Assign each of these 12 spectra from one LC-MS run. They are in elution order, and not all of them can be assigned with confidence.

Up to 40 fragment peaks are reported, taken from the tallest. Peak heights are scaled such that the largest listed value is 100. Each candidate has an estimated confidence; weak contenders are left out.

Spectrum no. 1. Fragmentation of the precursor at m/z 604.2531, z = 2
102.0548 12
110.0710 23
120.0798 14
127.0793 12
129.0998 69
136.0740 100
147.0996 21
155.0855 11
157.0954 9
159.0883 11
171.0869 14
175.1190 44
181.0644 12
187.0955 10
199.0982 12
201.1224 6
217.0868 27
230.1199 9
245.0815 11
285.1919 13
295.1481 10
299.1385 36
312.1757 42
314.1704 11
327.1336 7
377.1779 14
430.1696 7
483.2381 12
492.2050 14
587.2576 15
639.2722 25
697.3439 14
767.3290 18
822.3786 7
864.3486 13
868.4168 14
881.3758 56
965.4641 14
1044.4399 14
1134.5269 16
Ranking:
1. YYNQFDSDR: 99%
Theoretical neutral mass: 1206.4942 Da | Bond coverage: 7 of 8 | Termini: one end was not made by the enzyme
Identified fragments: 136.07 -> Y immonium, 881.38 -> y7, 175.12 -> y1, 299.14 -> a2, 639.27 -> y5, 767.33 -> y6, 1044.44 -> y8, 377.18 -> y3, 492.21 -> y4, 120.08 -> F immonium, 864.35 -> y7-NH3, 327.13 -> b2

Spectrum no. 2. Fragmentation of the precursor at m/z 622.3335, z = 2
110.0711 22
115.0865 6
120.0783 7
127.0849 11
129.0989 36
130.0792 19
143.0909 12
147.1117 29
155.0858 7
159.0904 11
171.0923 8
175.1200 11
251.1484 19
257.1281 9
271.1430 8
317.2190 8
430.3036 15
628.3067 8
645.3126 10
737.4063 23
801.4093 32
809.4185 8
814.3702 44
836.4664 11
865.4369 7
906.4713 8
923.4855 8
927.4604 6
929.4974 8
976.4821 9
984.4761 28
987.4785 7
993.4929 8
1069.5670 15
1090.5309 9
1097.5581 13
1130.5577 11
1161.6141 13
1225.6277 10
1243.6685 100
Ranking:
1. LNREN[Deamidated]ADIGLK: 55%
2. LN[Deamidated]RENADIGLK: 40%
Identified fragments (best match): 1243.67 -> p, 814.37 -> b7, 147.11 -> y1, 984.48 -> b9, 430.30 -> y4, 1069.57 -> a10, 1097.56 -> b10, 317.22 -> y3, 628.31 -> b5, 927.46 -> b8

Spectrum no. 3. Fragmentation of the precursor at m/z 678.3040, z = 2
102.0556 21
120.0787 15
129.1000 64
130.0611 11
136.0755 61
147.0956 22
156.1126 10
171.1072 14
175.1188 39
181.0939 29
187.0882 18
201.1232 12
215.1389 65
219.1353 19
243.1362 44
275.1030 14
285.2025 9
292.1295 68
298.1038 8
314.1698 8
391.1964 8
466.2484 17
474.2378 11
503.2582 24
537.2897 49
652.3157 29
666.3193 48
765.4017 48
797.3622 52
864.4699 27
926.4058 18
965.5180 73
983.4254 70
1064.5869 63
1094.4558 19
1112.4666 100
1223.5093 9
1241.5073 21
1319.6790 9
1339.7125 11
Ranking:
1. LEEGEMYNVDR as its M+1 isotope: 99%
Theoretical neutral mass: 1353.5871 Da | Bond coverage: 8 of 10
Identified fragments: 1112.47 -> y9, 983.43 -> y8, 215.14 -> a2, 136.08 -> Y immonium, 797.36 -> y6, 666.32 -> y5, 243.14 -> b2, 175.12 -> y1, 503.26 -> y4, 102.06 -> E immonium, 1241.51 -> y10, 1094.46 -> y9-H2O, 926.41 -> y7, 1223.51 -> y10-H2O

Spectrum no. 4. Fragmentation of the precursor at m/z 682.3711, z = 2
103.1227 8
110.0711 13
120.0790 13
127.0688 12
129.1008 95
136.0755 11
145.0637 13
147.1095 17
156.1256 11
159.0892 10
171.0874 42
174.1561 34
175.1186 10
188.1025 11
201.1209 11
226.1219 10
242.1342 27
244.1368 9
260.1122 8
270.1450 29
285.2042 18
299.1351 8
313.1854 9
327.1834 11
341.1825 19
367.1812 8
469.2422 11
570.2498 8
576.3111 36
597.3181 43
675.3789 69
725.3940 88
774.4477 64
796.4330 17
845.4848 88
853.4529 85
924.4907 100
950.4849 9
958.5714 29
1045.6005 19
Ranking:
1. GSNGSLAVVTVNSR as its M+3 isotope: 90%
2. GSN[Deamidated]GSLAVVTVNSR as its M+2 isotope: 10%
Theoretical neutral mass: 1359.7106 Da | Bond coverage: 7 of 13
Identified fragments (best match): 845.48 -> y8, 675.38 -> y6, 774.45 -> y7, 576.31 -> y5, 958.57 -> y9, 1045.60 -> y10, 175.12 -> y1, 570.25 -> b7-NH3

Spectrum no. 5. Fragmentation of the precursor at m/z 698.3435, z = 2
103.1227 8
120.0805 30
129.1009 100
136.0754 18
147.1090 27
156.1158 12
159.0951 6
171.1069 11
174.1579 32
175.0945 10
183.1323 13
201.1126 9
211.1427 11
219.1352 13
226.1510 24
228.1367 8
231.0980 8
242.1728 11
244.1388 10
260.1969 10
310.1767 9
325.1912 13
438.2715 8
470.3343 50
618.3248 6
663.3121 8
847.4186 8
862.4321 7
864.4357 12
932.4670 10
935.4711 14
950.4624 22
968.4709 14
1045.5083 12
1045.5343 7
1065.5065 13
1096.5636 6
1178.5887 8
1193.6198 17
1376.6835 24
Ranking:
1. DSPKW[Oxidation]DLDLYK: 35%
2. something else: 65%
Identified fragments: 129.10 -> y1-H2O, 950.46 -> y7-H2O, 136.08 -> Y immonium, 1193.62 -> y9, 968.47 -> y7, 310.18 -> y2, 1096.56 -> y8

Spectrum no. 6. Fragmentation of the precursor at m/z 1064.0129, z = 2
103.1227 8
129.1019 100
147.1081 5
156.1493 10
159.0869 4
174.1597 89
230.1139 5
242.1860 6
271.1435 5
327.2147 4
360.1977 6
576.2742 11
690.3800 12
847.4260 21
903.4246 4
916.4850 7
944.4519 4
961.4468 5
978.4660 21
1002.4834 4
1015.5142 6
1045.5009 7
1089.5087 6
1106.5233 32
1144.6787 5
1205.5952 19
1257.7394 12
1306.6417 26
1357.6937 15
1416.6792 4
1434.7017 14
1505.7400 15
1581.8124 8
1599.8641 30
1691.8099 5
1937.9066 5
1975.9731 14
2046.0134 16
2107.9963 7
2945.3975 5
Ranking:
1. YGLTGEAQTVQMGTLSEGQR as its M+1 isotope: 99%
Theoretical neutral mass: 2125.0110 Da | Bond coverage: 10 of 19
Identified fragments: 1106.52 -> y10, 1306.64 -> y12, 847.43 -> y8, 978.47 -> y9, 1205.60 -> y11, 1505.74 -> y14, 1434.70 -> y13, 576.27 -> y5, 1089.51 -> y10-NH3, 360.20 -> y3, 961.45 -> y9-NH3, 1691.81 -> y16, 903.42 -> b9-H2O, 1416.68 -> y13-H2O, 1002.48 -> b10-H2O

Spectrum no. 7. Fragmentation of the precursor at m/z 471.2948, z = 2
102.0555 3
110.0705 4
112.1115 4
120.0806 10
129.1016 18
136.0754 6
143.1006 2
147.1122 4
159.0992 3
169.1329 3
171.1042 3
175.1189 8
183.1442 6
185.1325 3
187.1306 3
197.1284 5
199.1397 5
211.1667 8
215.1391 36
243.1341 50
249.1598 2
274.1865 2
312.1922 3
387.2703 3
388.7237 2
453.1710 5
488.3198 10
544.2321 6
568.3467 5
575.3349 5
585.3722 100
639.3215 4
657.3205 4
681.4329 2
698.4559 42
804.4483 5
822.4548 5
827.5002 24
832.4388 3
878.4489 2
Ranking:
1. IELPTIVR as its M+1 isotope: 99%
Theoretical neutral mass: 939.5753 Da | Bond coverage: 7 of 7
Identified fragments: 585.37 -> y5, 243.13 -> b2, 698.46 -> y6, 215.14 -> a2, 827.50 -> y7, 488.32 -> y4, 175.12 -> y1, 568.35 -> y5-NH3, 102.06 -> E immonium, 312.19 -> int LPT, 387.27 -> y3, 681.43 -> y6-NH3, 274.19 -> y2

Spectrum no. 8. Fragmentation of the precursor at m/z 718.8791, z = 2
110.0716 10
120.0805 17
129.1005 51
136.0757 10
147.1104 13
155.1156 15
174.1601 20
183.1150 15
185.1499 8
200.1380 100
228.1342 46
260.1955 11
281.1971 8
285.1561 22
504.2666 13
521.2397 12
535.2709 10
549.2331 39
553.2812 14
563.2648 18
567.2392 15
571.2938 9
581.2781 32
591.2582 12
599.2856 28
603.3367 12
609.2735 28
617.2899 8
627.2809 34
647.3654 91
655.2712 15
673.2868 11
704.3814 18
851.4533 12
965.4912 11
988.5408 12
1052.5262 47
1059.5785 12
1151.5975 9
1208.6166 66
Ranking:
1. NIGVSNFTVEDLK as its M+1 isotope: 99%
Theoretical neutral mass: 1434.7355 Da | Bond coverage: 10 of 12
Identified fragments: 200.14 -> a2, 1208.62 -> y11, 1052.53 -> y9, 228.13 -> b2, 285.16 -> b3, 704.38 -> y6, 120.08 -> F immonium, 147.11 -> y1, 504.27 -> y4, 851.45 -> y7, 603.34 -> y5, 965.49 -> y8, 260.20 -> y2, 1151.60 -> y10

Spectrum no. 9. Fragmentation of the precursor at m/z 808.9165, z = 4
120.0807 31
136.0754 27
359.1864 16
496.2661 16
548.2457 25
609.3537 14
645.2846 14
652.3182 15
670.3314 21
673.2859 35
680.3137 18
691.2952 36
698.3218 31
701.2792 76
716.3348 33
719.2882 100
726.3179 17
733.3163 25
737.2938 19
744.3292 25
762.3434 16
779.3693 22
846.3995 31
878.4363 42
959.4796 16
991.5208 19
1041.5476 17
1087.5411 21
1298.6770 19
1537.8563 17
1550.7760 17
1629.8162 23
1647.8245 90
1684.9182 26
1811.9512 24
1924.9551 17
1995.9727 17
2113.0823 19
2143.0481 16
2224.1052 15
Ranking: no reliable match

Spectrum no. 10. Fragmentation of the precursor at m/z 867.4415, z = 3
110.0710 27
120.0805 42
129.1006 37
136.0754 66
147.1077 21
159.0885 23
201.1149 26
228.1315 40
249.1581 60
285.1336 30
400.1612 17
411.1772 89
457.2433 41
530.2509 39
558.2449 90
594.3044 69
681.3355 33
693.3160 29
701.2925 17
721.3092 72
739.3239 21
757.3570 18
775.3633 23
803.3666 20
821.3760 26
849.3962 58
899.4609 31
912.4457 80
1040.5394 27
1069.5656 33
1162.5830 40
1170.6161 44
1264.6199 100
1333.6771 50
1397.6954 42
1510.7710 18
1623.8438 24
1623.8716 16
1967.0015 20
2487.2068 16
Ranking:
1. IYDLEN[Deamidated]EVLIDELKPEFAGYTK: 80%
2. something else: 20%
Identified fragments: 912.45 -> y8, 136.08 -> Y immonium, 249.16 -> a2, 120.08 -> F immonium, 1397.70 -> y12, 1162.58 -> y20(2+), 129.10 -> y1-H2O, 1040.54 -> y9, 1967.00 -> y17, 1510.77 -> y13, 2487.21 -> y21, 1623.87 -> y14

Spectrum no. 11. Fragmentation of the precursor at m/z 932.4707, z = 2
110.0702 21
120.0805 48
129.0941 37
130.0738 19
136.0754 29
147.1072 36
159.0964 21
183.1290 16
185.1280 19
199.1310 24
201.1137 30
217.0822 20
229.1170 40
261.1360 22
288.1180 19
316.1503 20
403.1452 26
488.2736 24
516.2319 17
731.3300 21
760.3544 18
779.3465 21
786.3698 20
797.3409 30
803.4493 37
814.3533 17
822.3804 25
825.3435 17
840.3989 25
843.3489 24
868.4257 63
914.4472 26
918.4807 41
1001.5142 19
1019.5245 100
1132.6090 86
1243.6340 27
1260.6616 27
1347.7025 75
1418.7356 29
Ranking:
1. IDSEASQLTDSIDDLLK as its M+1 isotope: 99%
Theoretical neutral mass: 1861.9157 Da | Bond coverage: 9 of 16
Identified fragments: 1019.52 -> y9, 1132.61 -> y10, 1347.70 -> y12, 918.48 -> y8, 229.12 -> b2, 803.45 -> y7, 1418.74 -> y13, 1243.63 -> y11-NH3, 1260.66 -> y11, 403.15 -> int DSEA, 731.33 -> b7, 217.08 -> int SE, 316.15 -> b3, 1001.51 -> y9-H2O, 288.12 -> int SEA, 516.23 -> b5

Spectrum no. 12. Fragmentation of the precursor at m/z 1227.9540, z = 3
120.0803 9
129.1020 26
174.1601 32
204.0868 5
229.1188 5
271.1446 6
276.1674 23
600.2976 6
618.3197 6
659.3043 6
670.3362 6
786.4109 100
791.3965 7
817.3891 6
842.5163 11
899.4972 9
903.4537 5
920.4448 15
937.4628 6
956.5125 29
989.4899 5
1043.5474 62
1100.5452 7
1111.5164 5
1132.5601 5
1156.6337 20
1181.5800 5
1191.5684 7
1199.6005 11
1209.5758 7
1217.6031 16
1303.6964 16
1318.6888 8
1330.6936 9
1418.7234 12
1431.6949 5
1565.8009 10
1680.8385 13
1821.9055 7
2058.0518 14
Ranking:
1. EVATFKDEPTVLTETGPALDFDFISGLPANLDTR as its M+2 isotope: 90%
Theoretical neutral mass: 3678.8305 Da | Bond coverage: 16 of 33
Identified fragments: 786.41 -> y7, 1043.55 -> y10, 956.51 -> y9, 276.17 -> y2, 1156.63 -> y11, 1217.60 -> b11, 1303.70 -> y12, 920.44 -> b8, 1680.84 -> y15, 1418.72 -> y13, 1199.60 -> b11-H2O, 1565.80 -> y14, 120.08 -> F immonium, 899.50 -> y8, 1330.69 -> b12, 791.40 -> b7, 659.30 -> int PALDFD, 600.30 -> b11-H2O(2+), 618.32 -> y5, 229.12 -> b2

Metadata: The peptides result from digestion with trypsin.